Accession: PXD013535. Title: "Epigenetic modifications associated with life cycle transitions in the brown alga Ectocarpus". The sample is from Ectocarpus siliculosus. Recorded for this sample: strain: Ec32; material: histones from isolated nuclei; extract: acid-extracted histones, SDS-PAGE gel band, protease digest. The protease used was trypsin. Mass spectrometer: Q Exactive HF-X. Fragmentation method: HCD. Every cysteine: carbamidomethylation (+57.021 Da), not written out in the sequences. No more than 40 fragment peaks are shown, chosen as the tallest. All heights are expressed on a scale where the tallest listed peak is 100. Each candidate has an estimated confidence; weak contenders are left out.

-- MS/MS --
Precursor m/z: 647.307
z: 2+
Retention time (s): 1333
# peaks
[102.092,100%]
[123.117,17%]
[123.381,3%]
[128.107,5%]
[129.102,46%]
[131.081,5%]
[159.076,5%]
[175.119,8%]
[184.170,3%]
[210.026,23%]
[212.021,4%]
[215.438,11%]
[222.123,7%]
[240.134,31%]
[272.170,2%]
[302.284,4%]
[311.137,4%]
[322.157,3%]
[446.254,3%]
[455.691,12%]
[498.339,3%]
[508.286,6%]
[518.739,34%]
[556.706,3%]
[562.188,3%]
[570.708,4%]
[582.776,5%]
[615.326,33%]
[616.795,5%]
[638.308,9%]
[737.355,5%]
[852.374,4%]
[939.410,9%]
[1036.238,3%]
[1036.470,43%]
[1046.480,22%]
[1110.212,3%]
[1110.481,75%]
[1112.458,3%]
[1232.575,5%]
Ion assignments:
- y1, 175.119
- y4, 508.286
- y6, 737.355
- y7, 852.374
- y8, 939.410
- y9, 1036.470
- y9^2, 518.739
- y10^2, 582.776
- b2-H2O, 240.134
- p-H2O^2, 638.308
ID: EKPSDNDAYVR, confident, 99%
Molecular formula: C54H84N16O21
Matched intensity: 27%
Taxon: Ectocarpus siliculosus
Neutral mass: 1292.599 Da
Stretches of unproven order: N6-D7, A8-V10